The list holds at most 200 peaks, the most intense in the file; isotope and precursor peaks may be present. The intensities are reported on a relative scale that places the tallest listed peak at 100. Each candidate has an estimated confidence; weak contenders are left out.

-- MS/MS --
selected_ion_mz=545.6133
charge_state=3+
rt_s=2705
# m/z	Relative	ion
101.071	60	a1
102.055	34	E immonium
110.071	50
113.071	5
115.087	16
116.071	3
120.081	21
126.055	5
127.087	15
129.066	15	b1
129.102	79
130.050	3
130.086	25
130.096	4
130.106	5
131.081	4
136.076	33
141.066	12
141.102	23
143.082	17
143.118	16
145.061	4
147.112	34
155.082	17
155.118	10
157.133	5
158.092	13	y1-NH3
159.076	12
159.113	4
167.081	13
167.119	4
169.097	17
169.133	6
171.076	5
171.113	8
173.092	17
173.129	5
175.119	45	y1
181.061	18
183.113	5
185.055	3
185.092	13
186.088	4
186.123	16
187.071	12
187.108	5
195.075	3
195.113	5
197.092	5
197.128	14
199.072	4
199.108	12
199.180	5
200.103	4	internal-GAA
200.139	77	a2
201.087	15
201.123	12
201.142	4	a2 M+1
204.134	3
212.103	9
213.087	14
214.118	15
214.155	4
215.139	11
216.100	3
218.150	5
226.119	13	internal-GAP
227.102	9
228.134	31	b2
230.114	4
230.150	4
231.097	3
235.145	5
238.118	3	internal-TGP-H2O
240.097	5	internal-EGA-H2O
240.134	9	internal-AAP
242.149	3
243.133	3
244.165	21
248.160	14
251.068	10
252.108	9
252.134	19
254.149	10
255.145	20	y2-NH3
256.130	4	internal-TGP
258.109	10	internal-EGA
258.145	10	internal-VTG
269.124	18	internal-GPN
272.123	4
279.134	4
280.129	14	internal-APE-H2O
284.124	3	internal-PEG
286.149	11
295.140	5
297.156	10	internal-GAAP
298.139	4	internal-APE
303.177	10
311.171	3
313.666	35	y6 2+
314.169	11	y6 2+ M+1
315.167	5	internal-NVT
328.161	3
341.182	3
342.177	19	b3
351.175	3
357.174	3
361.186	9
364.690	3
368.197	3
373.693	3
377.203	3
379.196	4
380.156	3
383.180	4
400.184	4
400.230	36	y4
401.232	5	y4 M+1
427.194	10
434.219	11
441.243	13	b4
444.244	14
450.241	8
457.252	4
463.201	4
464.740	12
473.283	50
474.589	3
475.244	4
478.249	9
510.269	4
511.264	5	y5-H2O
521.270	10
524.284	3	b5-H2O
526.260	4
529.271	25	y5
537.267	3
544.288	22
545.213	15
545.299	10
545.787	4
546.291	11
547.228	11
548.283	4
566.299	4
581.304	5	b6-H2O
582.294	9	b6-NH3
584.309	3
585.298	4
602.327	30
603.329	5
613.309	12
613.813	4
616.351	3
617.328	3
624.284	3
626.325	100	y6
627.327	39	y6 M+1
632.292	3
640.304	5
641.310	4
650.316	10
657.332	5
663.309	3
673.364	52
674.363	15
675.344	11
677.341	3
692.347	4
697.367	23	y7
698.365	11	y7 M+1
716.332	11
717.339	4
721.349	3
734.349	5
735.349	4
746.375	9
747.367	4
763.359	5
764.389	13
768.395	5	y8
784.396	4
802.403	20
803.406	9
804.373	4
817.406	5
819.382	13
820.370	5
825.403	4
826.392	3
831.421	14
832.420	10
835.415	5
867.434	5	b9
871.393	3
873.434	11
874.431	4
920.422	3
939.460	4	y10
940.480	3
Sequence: [Carbamidomethyl]-AVNVTGPNGAAPEGAPR
Assignment confidence: 90%
Matched intensity: 34%; Species: Chlorella vulgaris

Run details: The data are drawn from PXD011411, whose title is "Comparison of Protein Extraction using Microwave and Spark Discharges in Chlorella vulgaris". The sample was taken from Chlorella vulgaris. The sample was digested using trypsin. Tandem mass spectra were obtained on Q Exactive by means of HCD fragmentation.